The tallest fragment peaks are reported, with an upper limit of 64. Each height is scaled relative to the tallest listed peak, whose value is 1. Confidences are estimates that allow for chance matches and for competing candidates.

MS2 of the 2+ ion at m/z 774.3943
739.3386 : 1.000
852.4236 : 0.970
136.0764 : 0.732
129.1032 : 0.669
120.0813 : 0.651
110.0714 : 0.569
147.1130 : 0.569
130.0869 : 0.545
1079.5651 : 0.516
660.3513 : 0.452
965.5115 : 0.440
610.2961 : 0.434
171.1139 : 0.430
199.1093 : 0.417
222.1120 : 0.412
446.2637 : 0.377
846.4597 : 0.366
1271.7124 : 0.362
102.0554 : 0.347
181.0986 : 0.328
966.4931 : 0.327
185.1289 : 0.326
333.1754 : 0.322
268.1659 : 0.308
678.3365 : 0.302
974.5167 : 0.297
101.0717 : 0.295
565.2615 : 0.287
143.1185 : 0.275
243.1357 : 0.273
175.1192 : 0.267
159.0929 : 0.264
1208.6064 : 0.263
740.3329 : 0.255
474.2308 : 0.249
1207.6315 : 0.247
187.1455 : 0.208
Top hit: EPLENLIESGYQR [high]
Modified residues: none
Monoisotopic mass: 1546.7627 Da
Error: +7.3 ppm
Explained intensity: 36%
Neutral mass: 1546.774 Da
Stretches of unproven order: E1-L3, E4-N5, S9-Q12
Annotation: immonium Q 101.0717; a1 102.0554; immonium Y 136.0764; y1 175.1192; a2 199.1093; b5-H2O 565.2615; y5 610.2961; y6 739.3386; y7 852.4236; y8 965.5115; y10 1208.6064

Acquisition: Derived from Saccharomyces cerevisiae. Proteolysis was carried out with trypsin. How were the ions fragmented? By HCD.